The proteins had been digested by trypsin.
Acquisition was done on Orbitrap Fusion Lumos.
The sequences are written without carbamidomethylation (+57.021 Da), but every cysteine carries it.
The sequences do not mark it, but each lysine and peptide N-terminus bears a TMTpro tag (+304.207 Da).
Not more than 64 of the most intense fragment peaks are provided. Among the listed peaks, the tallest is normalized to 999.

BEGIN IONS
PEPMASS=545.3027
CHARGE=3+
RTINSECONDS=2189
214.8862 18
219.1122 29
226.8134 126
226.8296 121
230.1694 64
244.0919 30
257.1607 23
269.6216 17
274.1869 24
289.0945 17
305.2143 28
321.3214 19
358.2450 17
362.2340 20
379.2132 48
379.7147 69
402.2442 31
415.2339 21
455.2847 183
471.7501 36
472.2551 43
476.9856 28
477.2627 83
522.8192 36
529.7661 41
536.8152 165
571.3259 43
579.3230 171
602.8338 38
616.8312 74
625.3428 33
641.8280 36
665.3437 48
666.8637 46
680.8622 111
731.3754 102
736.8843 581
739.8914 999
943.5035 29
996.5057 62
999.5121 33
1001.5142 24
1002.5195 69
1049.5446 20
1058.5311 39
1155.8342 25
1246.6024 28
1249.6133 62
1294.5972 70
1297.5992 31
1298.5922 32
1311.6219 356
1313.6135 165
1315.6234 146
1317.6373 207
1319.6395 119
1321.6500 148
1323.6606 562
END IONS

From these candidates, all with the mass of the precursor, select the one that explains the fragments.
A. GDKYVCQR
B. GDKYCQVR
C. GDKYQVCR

B; GDKYCQVR.

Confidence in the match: 0.99
Peak annotations: 257.1607 y2-NH3 | 274.1869 y2 | 305.2143 cleaved tag | 362.2340 b1 | 402.2442 y3 | 455.2847 b3++ | 477.2627 b2 | 536.8152 b4++ | 579.3230 y6++ | 616.8312 b5++ | 680.8622 b6++